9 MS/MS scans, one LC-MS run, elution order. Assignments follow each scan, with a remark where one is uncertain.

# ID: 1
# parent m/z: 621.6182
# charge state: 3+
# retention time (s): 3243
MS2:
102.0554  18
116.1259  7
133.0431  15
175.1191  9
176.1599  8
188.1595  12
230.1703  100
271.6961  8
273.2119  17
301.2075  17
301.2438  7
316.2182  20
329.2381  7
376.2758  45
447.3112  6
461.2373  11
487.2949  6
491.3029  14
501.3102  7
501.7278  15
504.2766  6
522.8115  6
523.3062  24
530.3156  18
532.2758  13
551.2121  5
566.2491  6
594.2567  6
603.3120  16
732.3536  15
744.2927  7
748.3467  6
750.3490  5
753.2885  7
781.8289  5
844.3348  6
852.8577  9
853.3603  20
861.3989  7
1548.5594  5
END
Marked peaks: no ion series assigned
Putative IDs: unknown
Neutral mass: 1861.833 Da

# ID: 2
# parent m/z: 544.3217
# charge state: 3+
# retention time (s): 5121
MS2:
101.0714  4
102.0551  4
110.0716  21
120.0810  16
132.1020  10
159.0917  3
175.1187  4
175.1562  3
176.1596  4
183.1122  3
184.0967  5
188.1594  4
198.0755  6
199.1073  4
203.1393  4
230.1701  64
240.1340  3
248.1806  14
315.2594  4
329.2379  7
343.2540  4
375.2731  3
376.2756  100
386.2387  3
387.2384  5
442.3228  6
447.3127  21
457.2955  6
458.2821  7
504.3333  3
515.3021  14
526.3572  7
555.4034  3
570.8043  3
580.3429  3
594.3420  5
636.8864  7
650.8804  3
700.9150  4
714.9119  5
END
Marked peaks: 101.0714 -> imm. Q, 132.1020 -> y1, 203.1393 -> y2, 230.1701 -> whole tag, 315.2594 -> a1, 343.2540 -> b1, 458.2821 -> b2, 515.3021 -> b3, 594.3420 -> b9^2, 650.8804 -> b10^2, 714.9119 -> b11^2
Putative IDs:
* [TMT6plex]-IDGPPPRPQLQAL	0.90
PTMs: a TMT 6/10/11-plex tag on the N-terminus | Elemental formula: C71[13C]4H124N19[15N]O20 | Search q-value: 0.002 | Species: Canis lupus | Neutral mass: 1629.943 Da | Specificity: one end was not made by the enzyme | Order not shown by the fragments: P4-Q9

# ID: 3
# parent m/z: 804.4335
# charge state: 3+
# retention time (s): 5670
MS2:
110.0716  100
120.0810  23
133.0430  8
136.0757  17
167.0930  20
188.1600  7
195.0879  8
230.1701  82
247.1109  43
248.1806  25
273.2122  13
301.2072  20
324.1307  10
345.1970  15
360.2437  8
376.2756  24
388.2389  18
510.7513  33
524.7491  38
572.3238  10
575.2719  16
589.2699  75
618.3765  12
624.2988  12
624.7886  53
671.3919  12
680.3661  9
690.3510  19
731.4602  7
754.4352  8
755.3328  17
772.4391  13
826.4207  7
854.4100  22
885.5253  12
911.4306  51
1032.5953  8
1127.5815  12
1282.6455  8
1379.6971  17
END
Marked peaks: 120.0810 -> imm. F, 230.1701 -> whole tag, 273.2122 -> a1, 301.2072 -> b1, 360.2437 -> a2, 376.2756 -> y1, 388.2389 -> b2, 572.3238 -> b4, 618.3765 -> y4, 671.3919 -> b5, 690.3510 -> y11^2, 731.4602 -> y5, 754.4352 -> b6-H2O, 772.4391 -> b6, 885.5253 -> b7, 1032.5953 -> b8, 1282.6455 -> y10, 1379.6971 -> y11
Putative IDs:
* [TMT6plex]-ASPSVTLFPPSSEELGANK[TMT6plex] with a sodium ion in place of a proton (+21.982 Da) (unlocalised)	0.90
Neutral mass: 2410.279 Da

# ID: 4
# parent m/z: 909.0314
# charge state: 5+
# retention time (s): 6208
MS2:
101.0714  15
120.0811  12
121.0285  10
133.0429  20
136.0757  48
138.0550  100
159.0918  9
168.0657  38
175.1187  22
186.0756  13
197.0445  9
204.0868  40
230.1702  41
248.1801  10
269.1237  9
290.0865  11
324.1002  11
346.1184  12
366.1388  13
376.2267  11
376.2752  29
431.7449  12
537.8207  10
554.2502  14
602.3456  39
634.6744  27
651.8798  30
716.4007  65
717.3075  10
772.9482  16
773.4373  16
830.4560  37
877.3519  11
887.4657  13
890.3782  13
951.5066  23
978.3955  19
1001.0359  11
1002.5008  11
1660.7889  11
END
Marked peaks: 101.0714 -> imm. Q, 133.0429 -> imm. C(cam), 136.0757 -> imm. Y, 175.1187 -> y1, 230.1702 -> whole tag, 269.1237 -> y4-NH3^2, 324.1002 -> internal-C[Carbamidomethyl]Y, 431.7449 -> b3^2, 537.8207 -> b5^2, 554.2502 -> y4, 602.3456 -> b6^2, 651.8798 -> b7^2, 716.4007 -> b8^2, 717.3075 -> y5, 772.9482 -> b9^2, 830.4560 -> b10^2, 877.3519 -> y6, 887.4657 -> b11^2, 951.5066 -> b12^2, 978.3955 -> y7, 1001.0359 -> b13^2
Putative IDs:
* [TMT6plex]-K[TMT6plex]C[Carbamidomethyl]DLVEVELDNQVVIASQSNLC[Carbamidomethyl]DEDTETC[Carbamidomethyl]YTYDR picked at isotope +1	0.75
* [TMT6plex]-K[TMT6plex]C[Carbamidomethyl]DLVEVELDNQVVIASQSN[Deamidated]LC[Carbamidomethyl]DEDTETC[Carbamidomethyl]YTYDR	0.10
* none of these	0.15
Either deamidation, or the instrument picked a heavier isotope.
Species: Canis lupus | Neutral mass: 4540.121 Da (M+1 peak)

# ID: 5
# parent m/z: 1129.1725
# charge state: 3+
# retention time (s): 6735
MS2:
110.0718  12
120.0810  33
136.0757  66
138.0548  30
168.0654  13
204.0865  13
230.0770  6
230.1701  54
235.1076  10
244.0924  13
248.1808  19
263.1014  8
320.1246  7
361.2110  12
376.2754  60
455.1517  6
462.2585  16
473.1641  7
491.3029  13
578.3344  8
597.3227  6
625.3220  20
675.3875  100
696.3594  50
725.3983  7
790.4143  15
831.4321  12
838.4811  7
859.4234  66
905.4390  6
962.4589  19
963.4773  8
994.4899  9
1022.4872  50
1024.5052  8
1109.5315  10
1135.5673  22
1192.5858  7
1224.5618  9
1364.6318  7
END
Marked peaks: 120.0810 -> imm. F, 136.0757 -> imm. Y, 230.0770 -> internal-GGD, 230.1701 -> whole tag, 235.1076 -> internal-YA, 244.0924 -> internal-GDA, 263.1014 -> internal-FD, 320.1246 -> internal-FDG, 361.2110 -> b1, 376.2754 -> y1, 462.2585 -> b2, 491.3029 -> y2, 578.3344 -> y3, 597.3227 -> a3, 625.3220 -> b3, 675.3875 -> y4, 696.3594 -> b4, 790.4143 -> y5, 831.4321 -> a5, 859.4234 -> b5, 905.4390 -> y6, 962.4589 -> y7, 994.4899 -> a6, 1022.4872 -> b6, 1109.5315 -> y8, 1135.5673 -> b7, 1192.5858 -> b8, 1224.5618 -> y9, 1364.6318 -> b10
Putative IDs:
* [TMT6plex]-MTYAYYIGGDAGDAFDGYDFGDDPSDK[TMT6plex] picked at isotope +1	0.99
PTMs: a TMT 6/10/11-plex tag on the N-terminus and a TMT 6/10/11-plex tag on K27 | Elemental formula: C146[13C]8H212N30[15N]2O52S | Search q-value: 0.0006 | Species: Canis lupus | Neutral mass: 3384.496 Da (M+1 peak) | Order not shown by the fragments: G9-D10, A11-Y18

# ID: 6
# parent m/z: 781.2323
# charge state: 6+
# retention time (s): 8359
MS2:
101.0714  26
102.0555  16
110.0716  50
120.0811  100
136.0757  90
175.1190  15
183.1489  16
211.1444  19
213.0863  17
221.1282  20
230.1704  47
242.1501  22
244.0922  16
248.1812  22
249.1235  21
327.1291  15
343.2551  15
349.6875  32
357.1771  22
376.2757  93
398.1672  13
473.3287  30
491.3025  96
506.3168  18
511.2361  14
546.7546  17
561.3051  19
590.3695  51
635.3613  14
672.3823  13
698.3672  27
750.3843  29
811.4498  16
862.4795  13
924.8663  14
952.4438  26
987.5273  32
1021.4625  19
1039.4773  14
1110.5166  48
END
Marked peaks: 101.0714 -> imm. Q, 102.0555 -> imm. E, 120.0811 -> imm. F, 136.0757 -> imm. Y, 183.1489 -> internal-PL-CO, 211.1444 -> internal-PL, 213.0863 -> internal-PD, 221.1282 -> internal-TF-CO, 230.1704 -> whole tag, 242.1501 -> internal-LQ, 244.0922 -> internal-QD, 249.1235 -> internal-TF, 327.1291 -> internal-PDN, 343.2551 -> b1, 357.1771 -> internal-LQD, 376.2757 -> y1, 398.1672 -> internal-PDNA, 491.3025 -> y2, 506.3168 -> b2, 590.3695 -> y3, 635.3613 -> b3, 750.3843 -> b4, 952.4438 -> b6, 987.5273 -> y7, 1021.4625 -> b7-H2O, 1039.4773 -> b7, 1110.5166 -> b8
Putative IDs:
* [TMT6plex]-IYEDSDSALQLQDFYQEVANPLLTAVTFEYPDNAVDK[TMT6plex] picked at isotope +2	0.85
* none of these	0.15
PTMs: a TMT 6/10/11-plex tag on the N-terminus and a TMT 6/10/11-plex tag on K37 | Elemental formula: C206[13C]8H321N45[15N]2O70 | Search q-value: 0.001 | Species: Canis lupus | Neutral mass: 4681.350 Da (M+2 peak) | Order not shown by the fragments: S5-D6, L9-Y30, P31-A34

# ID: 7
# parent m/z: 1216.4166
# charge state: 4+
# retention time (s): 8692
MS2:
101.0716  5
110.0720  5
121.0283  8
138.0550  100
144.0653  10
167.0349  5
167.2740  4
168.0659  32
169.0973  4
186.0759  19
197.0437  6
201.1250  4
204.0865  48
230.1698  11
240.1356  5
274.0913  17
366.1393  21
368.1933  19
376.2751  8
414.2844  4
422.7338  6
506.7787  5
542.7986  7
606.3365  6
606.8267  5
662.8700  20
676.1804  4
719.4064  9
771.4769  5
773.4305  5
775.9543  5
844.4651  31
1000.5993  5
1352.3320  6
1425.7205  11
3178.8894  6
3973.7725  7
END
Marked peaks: 101.0716 -> imm. Q, 230.1698 -> whole tag, 376.2751 -> y1, 773.4305 -> b5, 844.4651 -> b6, 1425.7205 -> y21^2
Putative IDs:
* [TMT6plex]-VESDIAPAAQLLIYAILPN[Deamidated]GEIVADTEK[TMT6plex]LEIENC[Carbamidomethyl]FANK[TMT6plex] picked at isotope +2	0.45
* [TMT6plex]-VESDIAPAAQLLIYAILPNGEIVADTEK[TMT6plex]LEIEN[Deamidated]C[Carbamidomethyl]FANK[TMT6plex] picked at isotope +2	0.05
* none of these	0.50
Neutral mass: 4861.637 Da (M+2 peak)

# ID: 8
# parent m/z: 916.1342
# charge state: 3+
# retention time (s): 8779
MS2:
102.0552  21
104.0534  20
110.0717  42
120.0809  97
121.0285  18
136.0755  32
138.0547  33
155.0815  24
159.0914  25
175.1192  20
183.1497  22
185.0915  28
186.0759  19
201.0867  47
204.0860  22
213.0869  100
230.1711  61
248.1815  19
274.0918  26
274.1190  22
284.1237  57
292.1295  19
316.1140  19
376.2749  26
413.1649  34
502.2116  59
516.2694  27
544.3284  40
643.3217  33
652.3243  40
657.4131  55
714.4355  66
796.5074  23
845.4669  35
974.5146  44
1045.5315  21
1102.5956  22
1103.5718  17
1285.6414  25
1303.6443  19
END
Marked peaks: 102.0552 -> imm. E, 104.0534 -> imm. M, 120.0809 -> imm. F, 201.0867 -> y2-H2O, 230.1711 -> whole tag, 274.1190 -> internal-FSG-H2O, 292.1295 -> internal-FSG, 316.1140 -> internal-DAE, 544.3284 -> b3, 657.4131 -> b4, 714.4355 -> b5, 845.4669 -> b6, 974.5146 -> b7, 1285.6414 -> b11-H2O, 1303.6443 -> b11
Putative IDs:
* [TMT6plex]-NSLLGMEGANSIFSGFLLFP[Oxidation]DAEA picked at isotope +1	0.85
* none of these	0.15
PTMs: a TMT 6/10/11-plex tag on the N-terminus and oxidation on P20 | Elemental formula: C121[13C]4H190N27[15N]O39S | Neutral mass: 2745.381 Da (M+1 peak) | Order not shown by the fragments: N1-L3, G8-S11, I12-A24

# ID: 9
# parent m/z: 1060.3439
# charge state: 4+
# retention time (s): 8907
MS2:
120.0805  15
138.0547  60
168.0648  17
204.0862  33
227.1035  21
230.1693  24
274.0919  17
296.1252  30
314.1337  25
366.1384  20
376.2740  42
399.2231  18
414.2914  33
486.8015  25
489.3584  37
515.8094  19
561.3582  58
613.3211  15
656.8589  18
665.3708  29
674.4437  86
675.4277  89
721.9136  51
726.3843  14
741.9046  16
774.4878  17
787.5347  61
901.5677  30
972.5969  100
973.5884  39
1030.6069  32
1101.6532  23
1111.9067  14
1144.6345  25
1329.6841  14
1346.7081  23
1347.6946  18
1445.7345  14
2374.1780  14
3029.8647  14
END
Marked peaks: 120.0805 -> imm. F, 227.1035 -> internal-PE, 230.1693 -> whole tag, 296.1252 -> internal-PES-H2O, 314.1337 -> internal-PES, 376.2740 -> y1, 399.2231 -> internal-GLLD, 414.2914 -> b2, 486.8015 -> y7^2, 489.3584 -> y2, 561.3582 -> b3, 613.3211 -> internal-PESVSL, 674.4437 -> b4, 675.4277 -> y4, 774.4878 -> y5, 787.5347 -> b5, 901.5677 -> b6, 972.5969 -> y7, 1030.6069 -> b7, 1101.6532 -> b8, 1144.6345 -> y9, 1329.6841 -> y11-NH3, 1346.7081 -> y11
Putative IDs:
* [TMT6plex]-AIFILNEANNLGLLDPESVSLIILVSDGDPTVGELK[TMT6plex] picked at isotope +1	0.85
* none of these	0.15
PTMs: a TMT 6/10/11-plex tag on the N-terminus and a TMT 6/10/11-plex tag on K36 | Elemental formula: C186[13C]8H320N42[15N]2O60 | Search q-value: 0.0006 | Neutral mass: 4237.346 Da (M+1 peak) | Order not shown by the fragments: A1-I2, N9-V25, S26-D27, G28-D29, P30-T31, G33-E34

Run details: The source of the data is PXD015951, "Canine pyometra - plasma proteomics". Biological source: Canis lupus familiaris. Lithium-heparin plasma; BCA, reduction (DTT), alkylation (IAA), acetone precipitation, trypsin digestion; TMT sixplex labelling with pooled internal standard at 126; nanoLC C18 50 cm, 120 min gradient; Q Exactive Plus DDA Top8 positive mode, HCD. Sample details: material: blood plasma. The peptides come from proteins digested with trypsin. Tandem mass spectra were obtained on Q Exactive Plus.